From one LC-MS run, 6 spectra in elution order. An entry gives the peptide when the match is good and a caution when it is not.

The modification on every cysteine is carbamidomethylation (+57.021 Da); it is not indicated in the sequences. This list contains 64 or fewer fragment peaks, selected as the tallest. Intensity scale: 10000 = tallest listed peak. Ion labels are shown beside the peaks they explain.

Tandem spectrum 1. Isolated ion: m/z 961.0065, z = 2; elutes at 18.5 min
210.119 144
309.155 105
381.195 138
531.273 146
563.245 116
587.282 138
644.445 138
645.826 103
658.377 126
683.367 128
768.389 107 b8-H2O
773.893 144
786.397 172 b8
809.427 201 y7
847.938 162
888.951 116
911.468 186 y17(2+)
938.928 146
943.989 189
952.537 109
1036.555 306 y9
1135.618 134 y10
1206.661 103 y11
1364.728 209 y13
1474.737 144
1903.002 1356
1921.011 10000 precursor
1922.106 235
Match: VQTVEGTAVVQDHKNPAK (confidence 0.90)
Intensity explained: 75%

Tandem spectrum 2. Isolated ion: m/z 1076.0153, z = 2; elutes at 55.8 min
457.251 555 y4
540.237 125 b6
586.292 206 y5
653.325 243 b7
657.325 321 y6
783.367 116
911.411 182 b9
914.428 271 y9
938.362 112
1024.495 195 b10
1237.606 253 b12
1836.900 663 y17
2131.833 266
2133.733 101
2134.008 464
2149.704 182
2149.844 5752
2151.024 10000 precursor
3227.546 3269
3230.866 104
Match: AGADPQIEELNVGEAAEPQGR (confidence 0.90)
Intensity explained: 56%

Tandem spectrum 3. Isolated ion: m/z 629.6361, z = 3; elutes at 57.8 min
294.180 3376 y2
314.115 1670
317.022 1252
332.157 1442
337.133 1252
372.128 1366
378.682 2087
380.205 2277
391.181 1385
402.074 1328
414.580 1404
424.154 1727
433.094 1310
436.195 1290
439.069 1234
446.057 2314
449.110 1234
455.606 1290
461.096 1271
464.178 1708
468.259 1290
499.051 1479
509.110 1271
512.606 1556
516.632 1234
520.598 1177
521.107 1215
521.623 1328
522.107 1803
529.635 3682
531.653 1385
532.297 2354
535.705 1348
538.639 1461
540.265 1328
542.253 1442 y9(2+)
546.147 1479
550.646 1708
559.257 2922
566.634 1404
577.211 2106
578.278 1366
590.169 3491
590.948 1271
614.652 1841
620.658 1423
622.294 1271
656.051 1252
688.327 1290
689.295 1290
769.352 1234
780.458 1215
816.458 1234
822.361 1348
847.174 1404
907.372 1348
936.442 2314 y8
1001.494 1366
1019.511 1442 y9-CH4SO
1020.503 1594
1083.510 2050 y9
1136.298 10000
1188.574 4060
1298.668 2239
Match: INSM(+15.99)QTIFFGHGPM(+15.99)FK (confidence 0.60); none of these (confidence 0.40)

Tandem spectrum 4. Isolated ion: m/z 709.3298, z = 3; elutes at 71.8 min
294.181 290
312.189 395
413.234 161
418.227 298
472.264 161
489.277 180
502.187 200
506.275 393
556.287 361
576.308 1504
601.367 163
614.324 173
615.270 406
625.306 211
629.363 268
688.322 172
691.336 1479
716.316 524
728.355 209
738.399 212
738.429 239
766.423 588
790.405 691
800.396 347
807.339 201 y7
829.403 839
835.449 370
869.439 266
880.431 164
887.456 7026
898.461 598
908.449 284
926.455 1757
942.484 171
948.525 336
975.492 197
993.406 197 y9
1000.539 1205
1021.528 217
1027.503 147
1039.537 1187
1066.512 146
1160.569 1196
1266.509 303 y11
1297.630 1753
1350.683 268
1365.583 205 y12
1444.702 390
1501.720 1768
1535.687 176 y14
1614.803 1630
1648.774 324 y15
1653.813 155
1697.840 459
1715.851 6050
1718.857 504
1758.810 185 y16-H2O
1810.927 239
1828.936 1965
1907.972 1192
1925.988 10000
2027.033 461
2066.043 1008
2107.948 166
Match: WYQIGIVSWGEGCDRDGK (confidence 0.90)
Intensity explained: 3%
Probably mixed in: TTPITIGFHCLPVDSNLSR, 3+, precursor 710.03. Ions: 489.28 -> y4 | 576.31 -> y5 | 691.34 -> y6 | 790.41 -> y7 | 887.46 -> y8 | 1000.54 -> y9 | 1160.57 -> y10 | 1297.63 -> y11 | 1444.70 -> y12 | 1501.72 -> y13 | 1614.80 -> y14 | 1715.85 -> y15 | 1828.94 -> y16 | 1925.99 -> y17 | 2027.03 -> y18

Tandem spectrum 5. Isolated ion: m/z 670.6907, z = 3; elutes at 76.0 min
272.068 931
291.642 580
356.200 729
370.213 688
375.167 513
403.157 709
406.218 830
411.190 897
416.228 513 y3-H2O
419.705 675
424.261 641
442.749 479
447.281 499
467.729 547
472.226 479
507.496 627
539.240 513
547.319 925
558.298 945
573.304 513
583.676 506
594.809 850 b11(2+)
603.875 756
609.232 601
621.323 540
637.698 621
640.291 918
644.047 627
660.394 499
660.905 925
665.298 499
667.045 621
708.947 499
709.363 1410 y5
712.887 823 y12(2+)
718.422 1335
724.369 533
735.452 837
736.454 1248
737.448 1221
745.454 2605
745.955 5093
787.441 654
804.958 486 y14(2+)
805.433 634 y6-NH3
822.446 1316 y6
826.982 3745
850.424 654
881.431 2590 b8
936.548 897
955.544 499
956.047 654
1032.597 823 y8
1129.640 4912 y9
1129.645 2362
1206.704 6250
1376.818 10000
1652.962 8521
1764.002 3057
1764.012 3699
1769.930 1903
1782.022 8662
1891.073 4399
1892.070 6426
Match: LQCLAHGTPPLLFQWTK (confidence 0.90)
Intensity explained: 13%
Probably mixed in: VQQYLGIPFARPPVGPLR, 3+, precursor 670.05. Ions: 735.45 -> y7 | 1206.70 -> y11 | 1376.82 -> y13 | 1652.96 -> y15

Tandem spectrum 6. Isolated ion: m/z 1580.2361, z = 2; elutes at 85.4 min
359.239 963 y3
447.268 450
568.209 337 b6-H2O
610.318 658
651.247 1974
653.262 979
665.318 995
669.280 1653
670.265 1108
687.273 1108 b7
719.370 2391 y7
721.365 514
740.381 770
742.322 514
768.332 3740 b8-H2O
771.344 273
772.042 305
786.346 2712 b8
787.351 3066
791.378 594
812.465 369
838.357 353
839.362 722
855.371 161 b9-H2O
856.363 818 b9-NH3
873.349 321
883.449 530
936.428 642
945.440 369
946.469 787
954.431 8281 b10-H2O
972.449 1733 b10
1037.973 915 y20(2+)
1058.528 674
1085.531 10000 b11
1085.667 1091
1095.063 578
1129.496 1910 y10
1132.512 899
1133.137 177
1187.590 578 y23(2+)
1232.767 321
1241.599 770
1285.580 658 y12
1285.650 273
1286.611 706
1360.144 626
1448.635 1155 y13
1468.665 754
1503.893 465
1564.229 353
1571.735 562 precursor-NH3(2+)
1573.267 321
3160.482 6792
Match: (-17.03)-QLGCGSTVSVLPGNTTGVYGVSCYGSESALR (confidence 0.90)
Intensity explained: 54%

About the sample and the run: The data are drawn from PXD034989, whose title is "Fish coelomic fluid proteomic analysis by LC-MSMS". Protein cleavage by trypsin. Measured on timsTOF Pro.